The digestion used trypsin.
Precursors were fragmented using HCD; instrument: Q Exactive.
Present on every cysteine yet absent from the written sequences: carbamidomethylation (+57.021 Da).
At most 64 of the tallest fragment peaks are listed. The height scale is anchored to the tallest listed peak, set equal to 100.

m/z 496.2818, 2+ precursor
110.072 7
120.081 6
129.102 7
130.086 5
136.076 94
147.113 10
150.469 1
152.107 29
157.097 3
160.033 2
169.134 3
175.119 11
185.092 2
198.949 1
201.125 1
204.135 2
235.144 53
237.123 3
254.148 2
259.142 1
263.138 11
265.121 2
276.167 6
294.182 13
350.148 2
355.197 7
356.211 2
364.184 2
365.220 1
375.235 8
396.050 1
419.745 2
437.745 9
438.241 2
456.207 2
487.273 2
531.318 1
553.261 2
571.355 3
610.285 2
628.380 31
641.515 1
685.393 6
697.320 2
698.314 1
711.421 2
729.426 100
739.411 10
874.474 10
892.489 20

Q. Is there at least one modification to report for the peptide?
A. Yes: crotonylation on K5.

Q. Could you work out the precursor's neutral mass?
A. (m/z − 1.00728) × 2 = 990.549 Da.

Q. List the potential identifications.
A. {"VYTGK[+68.0262]VTR": "99%"}

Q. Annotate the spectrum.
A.
136.076  imm. Y
175.119  y1
201.125  int VT
235.144  a2
237.123  int YT-CO
254.148  int GK[+68.0262]
259.142  y2-NH3
263.138  b2
265.121  int YT
276.167  y2
355.197  int TGK[+68.0262]
356.211  y6-H2O++
364.184  b3
365.220  y6++
375.235  y3
437.745  y7-H2O++
487.273  p-H2O++
571.355  y4
628.380  y5
711.421  y6-H2O
729.426  y6
874.474  y7-H2O
892.489  y7